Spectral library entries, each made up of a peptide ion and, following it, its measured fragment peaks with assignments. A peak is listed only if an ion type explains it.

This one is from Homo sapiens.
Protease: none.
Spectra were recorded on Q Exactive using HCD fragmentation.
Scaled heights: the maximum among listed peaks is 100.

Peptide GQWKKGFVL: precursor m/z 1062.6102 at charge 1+
86.095(3.50%) = L/I immonium, 257.197(17.68%) = int. KK, 315.181(60.96%) = int. WK, 372.166(32.08%) = b3,
432.262(6.43%) = int. KGFV, 443.279(7.74%) = int. WKK, 461.289(6.42%) = int. KKGF, 482.254(3.53%) = b4-H2O,
483.237(3.58%) = b4-NH3, 500.260(8.43%) = b4, 563.355(64.85%) = y5, 610.347(7.34%) = b5-H2O,
628.357(53.14%) = b5, 667.372(3.87%) = b6-H2O, 685.378(26.27%) = b6, 691.450(23.43%) = y6,
804.451(9.43%) = a7, 814.433(4.42%) = b7-H2O, 815.420(3.85%) = b7-NH3, 832.446(62.27%) = b7,
877.530(18.30%) = y7, 903.526(5.73%) = a8, 913.511(5.94%) = b8-H2O, 914.495(4.93%) = b8-NH3,
931.516(100.00%) = b8, 1044.600(12.19%) = p-H2O
Confidence: 99%

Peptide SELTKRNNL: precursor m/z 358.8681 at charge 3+
84.045(13.66%) = E-H2O immonium, 84.081(22.28%) = K-NH3 immonium, 86.097(100.00%) = L/I immonium, 87.056(3.82%) = N immonium,
102.055(12.22%) = E immonium, 132.102(27.31%) = y1, 187.144(6.15%) = int. LT-CO, 189.087(50.80%) = a2,
197.130(4.57%) = int. LT-H2O, 215.139(15.17%) = int. LT, 217.081(21.07%) = b2, 243.135(4.12%) = int. EL,
322.697(6.87%) = y5++, 364.216(4.16%) = y6-H2O++, 364.708(11.32%) = y6-NH3++, 373.219(36.81%) = y6++,
421.250(6.09%) = y7-NH3++, 429.762(62.72%) = y7++, 485.278(20.08%) = y8-H2O++, 485.773(8.28%) = y8-NH3++,
494.285(16.62%) = y8++, 516.292(4.61%) = y4, 644.385(10.09%) = y5, 728.412(4.28%) = y6-NH3,
745.430(14.20%) = y6
Confidence: 99%

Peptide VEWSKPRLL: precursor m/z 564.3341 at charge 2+
84.045(9.78%) = E-H2O immonium, 84.081(14.09%) = K-NH3 immonium, 86.097(100.00%) = L/I immonium, 102.055(15.06%) = E immonium,
132.102(24.50%) = y1, 159.092(54.93%) = W immonium, 201.123(42.36%) = a2, 216.134(7.52%) = int. SK,
229.118(44.97%) = b2, 402.214(4.66%) = int. WSK, 415.198(8.32%) = b3, 441.767(9.60%) = y7-NH3++,
450.277(93.74%) = y7++, 498.340(61.34%) = y4, 502.231(8.23%) = b4, 505.793(18.88%) = y8-H2O++,
514.798(29.63%) = y8++, 555.331(7.22%) = p-H2O++, 626.435(17.61%) = y5, 713.466(49.91%) = y6,
899.547(48.67%) = y7
Confidence: 99%

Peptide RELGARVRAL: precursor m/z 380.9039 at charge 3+
84.045(20.53%) = E-H2O immonium, 86.097(100.00%) = L/I immonium, 102.055(11.40%) = E immonium, 132.102(31.96%) = y1,
286.151(9.23%) = b2, 342.201(3.64%) = b6++, 375.229(15.54%) = p-NH3+++, 399.233(3.79%) = b3,
428.283(6.45%) = y8++, 456.256(6.89%) = b4, 458.311(4.16%) = y4, 461.274(5.23%) = b8-NH3++,
492.803(5.34%) = y9++, 496.792(11.64%) = b9-NH3++
Confidence: 98%

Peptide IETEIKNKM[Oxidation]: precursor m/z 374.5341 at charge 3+
84.045(6.70%) = E-H2O immonium, 84.081(10.76%) = K-NH3 immonium, 86.097(100.00%) = L/I immonium, 102.055(9.05%) = E immonium,
166.053(8.07%) = y1, 203.103(6.10%) = int. ET-CO, 213.087(3.91%) = int. ET-H2O, 215.139(9.38%) = a2,
231.098(7.39%) = int. ET, 243.133(4.18%) = b2, 294.148(2.50%) = y2, 325.189(5.09%) = y5++,
380.704(3.35%) = y6-H2O++, 408.190(4.41%) = y3, 408.237(2.67%) = y7-CH4SO++, 440.235(14.33%) = y7++,
472.754(2.62%) = y8-CH4SO++, 495.751(19.29%) = y8-H2O++, 504.757(13.42%) = y8++, 536.288(8.40%) = y4,
649.370(7.03%) = y5, 778.420(2.64%) = y6
Confidence: 98%